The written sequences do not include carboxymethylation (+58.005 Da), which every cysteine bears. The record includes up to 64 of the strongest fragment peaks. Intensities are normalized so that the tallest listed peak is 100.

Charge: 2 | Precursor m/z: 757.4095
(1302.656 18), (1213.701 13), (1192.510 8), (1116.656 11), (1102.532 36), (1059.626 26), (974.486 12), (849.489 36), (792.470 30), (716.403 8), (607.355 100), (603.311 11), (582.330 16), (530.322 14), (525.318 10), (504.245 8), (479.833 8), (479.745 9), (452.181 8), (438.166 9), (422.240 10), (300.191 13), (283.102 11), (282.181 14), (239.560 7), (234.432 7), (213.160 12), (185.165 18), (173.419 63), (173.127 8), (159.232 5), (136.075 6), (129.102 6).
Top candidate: EGNPGPLGPIGPPGVR (prob. 0.90)
Modified residues: none | Molecular formula: C67H108N20O20 | Calculated mass: 1512.8049 Da | Bonds covered: 7 of 15 | Taxon: Homo sapiens | Measured neutral mass: 1512.804 Da
Identified fragments: 607.36: y13(2+); 849.49: y9; 792.47: y8; 1059.63: y11; 582.33: y6; 530.32: y11(2+); 1213.70: y13; 1116.66: y12; 283.10: b3-H2O; 422.24: int(PGPLG); 525.32: y5; 438.17: b5-NH3

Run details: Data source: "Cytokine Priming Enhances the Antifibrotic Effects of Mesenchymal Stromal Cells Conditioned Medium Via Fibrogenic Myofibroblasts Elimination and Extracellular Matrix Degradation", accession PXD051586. Organism(s): Homo sapiens. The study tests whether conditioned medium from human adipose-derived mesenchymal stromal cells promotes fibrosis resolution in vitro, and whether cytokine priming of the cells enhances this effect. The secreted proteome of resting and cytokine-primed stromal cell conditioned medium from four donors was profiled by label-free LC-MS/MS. Conditioned medium concentrated on 3 kDa filters, protein quantified by Bradford, trypsin digestion; label-free LC-MS/MS on Ultimate 3000 HPLC with Orbitrap Fusion; Mascot search against human SwissProt. Digest: trypsin. Note that the instrument was Orbitrap Fusion.